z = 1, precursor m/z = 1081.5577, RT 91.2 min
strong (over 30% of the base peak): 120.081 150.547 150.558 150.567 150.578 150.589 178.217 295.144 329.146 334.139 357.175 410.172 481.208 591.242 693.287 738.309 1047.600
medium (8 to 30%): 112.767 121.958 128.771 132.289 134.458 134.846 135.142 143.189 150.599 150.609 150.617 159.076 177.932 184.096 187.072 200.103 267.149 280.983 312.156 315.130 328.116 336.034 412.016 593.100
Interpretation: FFDAQEVLL
Match probability: 90%
Modified residues: none
Mass error: +1.2 ppm
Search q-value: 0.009
Order taken from the database: Q5-E6, V7-L9
Peak assignments:
120.081 immonium F
267.149 a2+
295.144 b2+
315.130 internal-DAQ
329.146 internal-AQE
334.139 internal-FDA
357.175 internal-QEV
410.172 b3+
481.208 b4+
738.309 b6+

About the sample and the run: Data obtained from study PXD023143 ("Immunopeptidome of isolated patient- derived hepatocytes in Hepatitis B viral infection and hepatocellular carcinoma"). Sample origin: Homo sapiens. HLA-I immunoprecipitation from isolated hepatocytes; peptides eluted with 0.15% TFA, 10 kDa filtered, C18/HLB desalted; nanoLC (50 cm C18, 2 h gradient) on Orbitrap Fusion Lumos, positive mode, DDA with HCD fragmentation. Conditions of this sample: extract: HLA-I bound peptides (immunoprecipitation). No protease was added before measurement. Fragment spectra were generated by HCD and measured on Orbitrap Fusion Lumos.